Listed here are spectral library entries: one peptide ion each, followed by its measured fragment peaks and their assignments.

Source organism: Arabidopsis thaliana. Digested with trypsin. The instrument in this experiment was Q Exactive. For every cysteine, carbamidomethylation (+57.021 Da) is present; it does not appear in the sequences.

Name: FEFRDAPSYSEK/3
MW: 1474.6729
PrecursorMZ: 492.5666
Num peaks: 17
384.7348 39
391.7423 41
526.2457 15 y4
591.2828 21 y10-H2O 2+
600.2890 100 y10 2+
613.2851 29 y5
619.2853 12
655.8080 30 y11-H2O 2+
664.8085 70 y11 2+
674.3284 10
685.3959 6
695.3155 19 b5
710.3386 28 y6
738.3586 18 a6
766.3569 30 b6
1025.4742 11
1053.4679 19
P(correct): 99%